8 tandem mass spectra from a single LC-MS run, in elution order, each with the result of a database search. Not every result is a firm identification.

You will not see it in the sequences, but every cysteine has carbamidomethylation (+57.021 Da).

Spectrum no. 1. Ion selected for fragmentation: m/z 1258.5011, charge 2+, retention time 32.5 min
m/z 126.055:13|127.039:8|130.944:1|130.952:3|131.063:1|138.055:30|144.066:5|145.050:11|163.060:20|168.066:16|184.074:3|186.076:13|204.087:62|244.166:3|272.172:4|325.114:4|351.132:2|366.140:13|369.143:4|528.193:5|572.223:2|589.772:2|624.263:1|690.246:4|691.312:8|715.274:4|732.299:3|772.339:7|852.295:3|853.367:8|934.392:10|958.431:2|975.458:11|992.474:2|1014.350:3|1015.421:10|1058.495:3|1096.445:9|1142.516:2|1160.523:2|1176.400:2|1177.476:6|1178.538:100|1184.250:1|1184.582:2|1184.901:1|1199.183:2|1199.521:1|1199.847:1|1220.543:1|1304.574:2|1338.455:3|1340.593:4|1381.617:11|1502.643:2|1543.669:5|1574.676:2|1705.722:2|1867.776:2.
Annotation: no ion series assigned
Possible identities: unidentified

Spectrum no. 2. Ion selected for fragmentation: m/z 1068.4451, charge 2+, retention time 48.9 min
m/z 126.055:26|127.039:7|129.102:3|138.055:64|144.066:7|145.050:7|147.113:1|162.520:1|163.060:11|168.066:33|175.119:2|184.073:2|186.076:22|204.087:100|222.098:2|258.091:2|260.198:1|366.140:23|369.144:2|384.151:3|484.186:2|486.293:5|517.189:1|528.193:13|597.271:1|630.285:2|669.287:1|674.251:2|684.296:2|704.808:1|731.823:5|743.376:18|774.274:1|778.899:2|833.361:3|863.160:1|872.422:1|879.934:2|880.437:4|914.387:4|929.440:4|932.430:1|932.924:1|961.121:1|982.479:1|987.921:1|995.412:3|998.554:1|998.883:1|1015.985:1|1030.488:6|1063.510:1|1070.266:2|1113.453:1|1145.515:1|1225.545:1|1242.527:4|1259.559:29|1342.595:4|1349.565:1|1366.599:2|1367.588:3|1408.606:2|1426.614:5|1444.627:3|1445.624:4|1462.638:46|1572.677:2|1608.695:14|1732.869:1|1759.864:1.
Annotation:
147.113  y1 +K
260.198  y2 +L
486.293  y4 +PE
743.376  y6 +PC
872.422  y7 +E
929.440  y8 +G
1030.488  y9 +T
1145.515  y10 +D
517.189  b5
774.274  b7 +PC
1113.453  b10 +PEL
129.102  y1-18
138.055  HexNAc fragment oxonium
144.066  HexNAc fragment oxonium
168.066  HexNAc-2H2O oxonium
186.076  HexNAc-H2O oxonium
204.087  HexNAc oxonium
366.140  HexHexNAc oxonium
528.193  Hex2HexNAc oxonium
630.285  Y0^2+
731.823  Y1^2+
833.361  Y2^2+
914.387  Y3^2+
995.412  Y4^2+
1259.559  Y0
1462.638  Y1
1608.695  Y1+Fuc
258.091  internal PC
484.186  internal EPCP
597.271  internal PCPEL
Possible identities:
1) N(+876.32)DTGEPCPELK, 0.90
Calculated mass: 2134.8723 Da; Error: +1.6 ppm

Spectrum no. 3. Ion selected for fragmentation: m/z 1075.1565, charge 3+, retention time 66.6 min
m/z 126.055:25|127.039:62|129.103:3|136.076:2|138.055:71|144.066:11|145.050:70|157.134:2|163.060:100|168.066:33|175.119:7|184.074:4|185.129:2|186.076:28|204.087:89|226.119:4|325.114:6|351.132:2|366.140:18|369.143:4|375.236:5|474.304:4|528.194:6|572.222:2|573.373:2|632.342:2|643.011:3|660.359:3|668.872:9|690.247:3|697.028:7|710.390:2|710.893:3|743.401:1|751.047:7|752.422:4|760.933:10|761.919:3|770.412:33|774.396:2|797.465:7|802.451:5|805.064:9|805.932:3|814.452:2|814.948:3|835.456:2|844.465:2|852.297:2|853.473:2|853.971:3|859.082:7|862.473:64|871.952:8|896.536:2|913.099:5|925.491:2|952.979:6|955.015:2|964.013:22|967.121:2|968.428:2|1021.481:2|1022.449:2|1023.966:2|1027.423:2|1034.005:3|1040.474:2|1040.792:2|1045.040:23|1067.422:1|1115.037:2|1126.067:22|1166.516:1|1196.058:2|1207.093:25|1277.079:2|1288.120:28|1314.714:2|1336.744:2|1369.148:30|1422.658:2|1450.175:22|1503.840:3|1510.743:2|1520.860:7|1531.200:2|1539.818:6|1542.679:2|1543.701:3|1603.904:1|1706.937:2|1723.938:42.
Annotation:
175.119  y1 +R
375.236  y3 +TV
474.304  y4 +V
573.373  y5 +V
797.465  y7 +SH
896.536  y8 +V
1336.744  y12
668.872  y12^2+
185.129  b2 +IA
660.359  y12-17^2+
157.134  a2
138.055  HexNAc fragment oxonium
144.066  HexNAc fragment oxonium
168.066  HexNAc-2H2O oxonium
186.076  HexNAc-H2O oxonium
204.087  HexNAc oxonium
366.140  HexHexNAc oxonium
528.194  Hex2HexNAc oxonium
643.011  Y2^3+
697.028  Y3^3+
751.047  Y4^3+
760.933  Y0^2+
805.064  Y5^3+
862.473  Y1^2+
964.013  Y2^2+
1045.040  Y3^2+
1126.067  Y4^2+
1207.093  Y5^2+
1520.860  Y0
1723.938  Y1
226.119  internal PQ
Possible identities:
1) IAPQTN(+1702.58)VSHVVTVR, 0.90
Calculated mass: 3222.4284 Da; Error: +6.0 ppm; Source protein: Translocon-associated protein subunit beta (732862, Q2F5V9)

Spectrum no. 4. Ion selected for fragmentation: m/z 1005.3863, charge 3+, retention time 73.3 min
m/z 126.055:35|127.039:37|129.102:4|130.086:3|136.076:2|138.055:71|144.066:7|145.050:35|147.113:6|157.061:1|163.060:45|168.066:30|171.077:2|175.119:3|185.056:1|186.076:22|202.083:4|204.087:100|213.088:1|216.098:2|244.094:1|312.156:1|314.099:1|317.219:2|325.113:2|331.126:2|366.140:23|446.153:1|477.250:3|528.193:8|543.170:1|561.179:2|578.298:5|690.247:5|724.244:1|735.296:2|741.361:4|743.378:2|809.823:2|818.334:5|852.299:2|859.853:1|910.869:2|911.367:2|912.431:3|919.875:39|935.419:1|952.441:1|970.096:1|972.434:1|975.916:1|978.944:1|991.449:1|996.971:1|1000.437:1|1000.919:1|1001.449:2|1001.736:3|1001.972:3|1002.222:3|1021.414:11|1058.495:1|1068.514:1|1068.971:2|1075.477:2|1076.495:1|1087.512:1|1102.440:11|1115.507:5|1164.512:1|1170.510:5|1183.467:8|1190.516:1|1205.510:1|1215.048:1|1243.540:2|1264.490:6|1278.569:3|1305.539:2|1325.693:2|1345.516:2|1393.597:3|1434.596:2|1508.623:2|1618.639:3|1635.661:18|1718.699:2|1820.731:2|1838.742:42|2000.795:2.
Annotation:
147.113  y1 +K
317.219  y3 +GL
477.250  y4 +C
578.298  y5 +T
741.361  y6 +Y
912.431  y8 +GN
1190.516  y10 +DY
1305.539  y11 +D
1434.596  y12 +E
202.083  b2 +SN
331.126  b3 +E
446.153  b4 +D
561.179  b5 +D
724.244  b6 +Y
129.102  y1-18
130.086  y1-17
185.056  b2-17
314.099  b3-17
543.170  b5-18
138.055  HexNAc fragment oxonium
144.066  HexNAc fragment oxonium
168.066  HexNAc-2H2O oxonium
186.076  HexNAc-H2O oxonium
204.087  HexNAc oxonium
366.140  HexHexNAc oxonium
528.193  Hex2HexNAc oxonium
735.296  Y3^3+
818.334  Y0^2+
919.875  Y1^2+
1021.414  Y2^2+
1102.440  Y3^2+
1183.467  Y4^2+
1264.490  Y5^2+
1635.661  Y0
1838.742  Y1
216.098  internal NE-28
244.094  internal NE
136.076  Y immonium
Possible identities:
1) SNEDDYGN(+1378.48)YTCGLK, 0.90
Calculated mass: 3013.1276 Da; Error: +3.2 ppm

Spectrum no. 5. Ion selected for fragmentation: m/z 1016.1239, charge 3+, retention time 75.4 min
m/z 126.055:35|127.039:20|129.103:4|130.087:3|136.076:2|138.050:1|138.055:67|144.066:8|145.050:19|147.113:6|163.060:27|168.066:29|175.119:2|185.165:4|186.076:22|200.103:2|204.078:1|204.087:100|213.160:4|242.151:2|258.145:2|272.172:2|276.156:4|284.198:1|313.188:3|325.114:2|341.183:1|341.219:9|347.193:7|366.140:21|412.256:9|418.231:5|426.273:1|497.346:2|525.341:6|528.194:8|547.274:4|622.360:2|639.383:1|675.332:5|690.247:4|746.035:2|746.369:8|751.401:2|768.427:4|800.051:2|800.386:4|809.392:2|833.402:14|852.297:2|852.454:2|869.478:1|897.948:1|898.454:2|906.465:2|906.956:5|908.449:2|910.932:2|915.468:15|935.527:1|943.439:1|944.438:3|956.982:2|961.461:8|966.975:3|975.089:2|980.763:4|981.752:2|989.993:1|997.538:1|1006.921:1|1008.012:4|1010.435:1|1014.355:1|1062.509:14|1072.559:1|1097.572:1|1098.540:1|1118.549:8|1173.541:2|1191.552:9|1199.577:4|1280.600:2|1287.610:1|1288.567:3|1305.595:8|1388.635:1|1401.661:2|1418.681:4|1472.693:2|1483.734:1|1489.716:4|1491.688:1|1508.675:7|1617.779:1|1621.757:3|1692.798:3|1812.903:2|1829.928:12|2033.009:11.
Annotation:
147.113  y1 +K
276.156  y2 +E
347.193  y3 +A
418.231  y4 +A
547.274  y5 +E
675.332  y6 +Q
746.369  y7 +A
833.402  y8 +S
961.461  y9 +Q
1062.509  y10 +T
1191.552  y11 +E
1305.595  y12 +N
1418.681  y13 +L
1489.716  y14 +A
1617.779  y15 +Q
809.392  y15^2+
213.160  b2 +VL
341.219  b3 +Q
412.256  b4 +A
525.341  b5 +L
639.383  b6 +N
768.427  b7 +E
869.478  b8 +T
997.538  b9 +Q
1483.734  b14
129.103  y1-18
130.087  y1-17
258.145  y2-18
944.438  y9-17
1173.541  y11-18
1288.567  y12-17
1401.661  y13-17
1472.693  y14-17
800.386  y15-18^2+
622.360  b6-17
751.401  b7-17
852.454  b8-17
185.165  a2
497.346  a5
138.055  HexNAc fragment oxonium
144.066  HexNAc fragment oxonium
168.066  HexNAc-2H2O oxonium
186.076  HexNAc-H2O oxonium
204.087  HexNAc oxonium
366.140  HexHexNAc oxonium
528.194  Hex2HexNAc oxonium
746.035  Y2^3+
800.051  Y3^3+
915.468  Y0^2+
1118.549  Y2^2+
1199.577  Y3^2+
1280.600  Y4^2+
1829.928  Y0
2033.009  Y1
200.103  internal QA
242.151  internal LQ
313.188  internal LQA
426.273  internal LQAL
Possible identities:
1) VLQALN(+1216.42)ETQSAQEAAEK, 0.90
Calculated mass: 3045.3395 Da; Error: +3.4 ppm

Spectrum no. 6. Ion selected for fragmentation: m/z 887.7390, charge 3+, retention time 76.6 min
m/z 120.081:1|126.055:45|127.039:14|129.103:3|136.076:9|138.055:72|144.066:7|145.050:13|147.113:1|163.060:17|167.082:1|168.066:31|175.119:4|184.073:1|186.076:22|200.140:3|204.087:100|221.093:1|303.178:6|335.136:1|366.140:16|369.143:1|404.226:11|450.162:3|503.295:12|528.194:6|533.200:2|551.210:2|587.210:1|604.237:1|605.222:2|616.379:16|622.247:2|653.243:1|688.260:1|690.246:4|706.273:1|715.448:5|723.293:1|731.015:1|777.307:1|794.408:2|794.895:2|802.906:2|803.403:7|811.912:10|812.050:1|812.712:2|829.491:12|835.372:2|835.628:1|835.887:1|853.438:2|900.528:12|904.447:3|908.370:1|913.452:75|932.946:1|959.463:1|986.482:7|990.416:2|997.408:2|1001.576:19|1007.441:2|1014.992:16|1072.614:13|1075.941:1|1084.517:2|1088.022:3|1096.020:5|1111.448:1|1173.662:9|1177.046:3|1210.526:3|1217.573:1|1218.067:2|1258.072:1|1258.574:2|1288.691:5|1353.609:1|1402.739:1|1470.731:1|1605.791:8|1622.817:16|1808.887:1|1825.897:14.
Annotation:
175.119  y1 +R
303.178  y3 +GA
404.226  y4 +T
503.295  y5 +V
616.379  y6 +I
715.448  y7 +V
829.491  y8 +N
900.528  y9 +A
1001.576  y10 +T
1072.614  y11 +A
1173.662  y12 +T
1288.691  y13 +D
1402.739  y14 +N
221.093  b2 +YG
335.136  b3 +N
450.162  b4 +D
551.210  b5 +T
622.247  b6 +A
723.293  b7 +T
908.370  b9 +AN
1007.441  b10 +V
533.200  b5-18
604.237  b6-18
605.222  b6-17
706.273  b7-17
777.307  b8-17
990.416  b10-17
138.055  HexNAc fragment oxonium
144.066  HexNAc fragment oxonium
168.066  HexNAc-2H2O oxonium
186.076  HexNAc-H2O oxonium
204.087  HexNAc oxonium
366.140  HexHexNAc oxonium
528.194  Hex2HexNAc oxonium
731.015  Y3^3+
811.912  Y0^2+
913.452  Y1^2+
986.482  Y1+Fuc^2+
1014.992  Y2^2+
1088.022  Y2+Fuc^2+
1096.020  Y3^2+
1177.046  Y4^2+
1258.072  Y5^2+
1622.817  Y0
1825.897  Y1
136.076  Y immonium
1258.574  Y5^2+ isotope
Possible identities:
1) YGN(+1038.38)DTATANVIVTGAR, 0.90
Calculated mass: 2660.1811 Da; Error: +5.3 ppm; Source protein: Hemolin (A0A8R2R6D9)

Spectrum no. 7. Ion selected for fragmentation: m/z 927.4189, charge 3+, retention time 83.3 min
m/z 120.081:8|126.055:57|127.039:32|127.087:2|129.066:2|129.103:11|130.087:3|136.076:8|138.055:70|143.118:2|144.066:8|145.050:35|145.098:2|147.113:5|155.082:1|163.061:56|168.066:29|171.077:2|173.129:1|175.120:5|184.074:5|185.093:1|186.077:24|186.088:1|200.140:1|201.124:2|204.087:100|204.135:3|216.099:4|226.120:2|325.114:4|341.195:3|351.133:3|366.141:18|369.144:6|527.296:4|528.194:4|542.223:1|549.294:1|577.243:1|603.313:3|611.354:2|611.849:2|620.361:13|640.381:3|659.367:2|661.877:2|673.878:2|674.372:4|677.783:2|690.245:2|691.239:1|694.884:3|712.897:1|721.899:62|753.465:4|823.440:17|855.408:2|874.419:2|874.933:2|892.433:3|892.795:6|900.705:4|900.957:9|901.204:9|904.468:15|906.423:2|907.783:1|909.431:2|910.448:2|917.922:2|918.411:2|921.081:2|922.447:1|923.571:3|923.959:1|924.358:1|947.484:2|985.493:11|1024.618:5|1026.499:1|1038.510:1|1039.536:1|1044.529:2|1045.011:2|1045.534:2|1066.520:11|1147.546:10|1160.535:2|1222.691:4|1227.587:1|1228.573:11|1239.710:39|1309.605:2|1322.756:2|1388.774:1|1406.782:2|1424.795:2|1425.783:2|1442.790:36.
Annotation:
147.113  y1 +K
204.135  y2 +G
341.195  y3 +H
527.296  y5 +SV
640.381  y6 +L
753.465  y7 +L
923.571  y9 +GL
1024.618  y10 +T
216.099  b2 +NT
129.103  y1-18
130.087  y1-17
138.055  HexNAc fragment oxonium
144.066  HexNAc fragment oxonium
168.066  HexNAc-2H2O oxonium
186.077  HexNAc-H2O oxonium
204.087  HexNAc oxonium
366.141  HexHexNAc oxonium
528.194  Hex2HexNAc oxonium
549.294  Y2^3+
603.313  Y3^3+
620.361  Y0^2+
721.899  Y1^2+
823.440  Y2^2+
904.468  Y3^2+
985.493  Y4^2+
1066.520  Y5^2+
1239.710  Y0
1442.790  Y1
173.129  internal LS-28
201.124  internal LS
Possible identities:
1) N(+1540.53)TTGLLLSVHGK, 0.90
Calculated mass: 2779.2268 Da; Error: +2.9 ppm; Source protein: Laminin subunit alpha (A0A8R2LYW9)

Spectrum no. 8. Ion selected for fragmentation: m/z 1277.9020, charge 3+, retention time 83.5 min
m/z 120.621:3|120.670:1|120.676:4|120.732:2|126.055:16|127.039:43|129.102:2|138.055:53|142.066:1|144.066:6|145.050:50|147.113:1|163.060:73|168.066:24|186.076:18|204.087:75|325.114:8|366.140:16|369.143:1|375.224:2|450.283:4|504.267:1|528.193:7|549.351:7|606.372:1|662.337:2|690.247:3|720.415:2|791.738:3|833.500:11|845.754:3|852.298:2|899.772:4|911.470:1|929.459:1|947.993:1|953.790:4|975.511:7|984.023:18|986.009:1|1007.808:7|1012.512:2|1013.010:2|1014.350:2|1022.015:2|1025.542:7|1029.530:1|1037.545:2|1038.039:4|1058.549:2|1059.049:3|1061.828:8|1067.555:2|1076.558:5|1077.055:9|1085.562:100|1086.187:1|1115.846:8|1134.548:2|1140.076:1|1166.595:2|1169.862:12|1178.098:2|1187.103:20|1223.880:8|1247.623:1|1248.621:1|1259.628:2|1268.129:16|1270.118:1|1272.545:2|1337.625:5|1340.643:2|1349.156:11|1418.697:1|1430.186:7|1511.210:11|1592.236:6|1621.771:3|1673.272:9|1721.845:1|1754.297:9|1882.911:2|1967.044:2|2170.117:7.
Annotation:
147.113  y1 +K
375.224  y3 +VE
504.267  y4 +E
662.337  y6 +GT
1134.548  y10
1247.623  y11 +L
1418.697  y13 +GN
450.283  b4
549.351  b5 +V
606.372  b6 +G
720.415  b7 +N
833.500  b8 +L
129.102  y1-18
911.470  y17-17^2+
138.055  HexNAc fragment oxonium
144.066  HexNAc fragment oxonium
168.066  HexNAc-2H2O oxonium
186.076  HexNAc-H2O oxonium
204.087  HexNAc oxonium
366.140  HexHexNAc oxonium
528.193  Hex2HexNAc oxonium
791.738  Y2^3+
845.754  Y3^3+
899.772  Y4^3+
953.790  Y5^3+
984.023  Y0^2+
1085.562  Y1^2+
1187.103  Y2^2+
1268.129  Y3^2+
1349.156  Y4^2+
1430.186  Y5^2+
1967.044  Y0
2170.117  Y1
1248.621  y11 isotope
Possible identities:
1) KAIHVGNLPFNN(+1864.63)GTEVEK, 0.90
Calculated mass: 3830.6614 Da; Error: +5.9 ppm; Source protein: Carboxypeptidase (101740973, A0A8R1WLE0)

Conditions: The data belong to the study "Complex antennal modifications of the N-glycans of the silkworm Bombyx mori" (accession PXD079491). Sampled organism(s): Bombyx mori. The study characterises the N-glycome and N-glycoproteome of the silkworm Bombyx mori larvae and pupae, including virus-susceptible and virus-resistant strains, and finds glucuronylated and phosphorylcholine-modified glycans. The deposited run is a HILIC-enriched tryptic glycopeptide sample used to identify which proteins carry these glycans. Enzymatic digestion was performed using trypsin. Note that the data were acquired on Q Exactive HF with HCD fragmentation.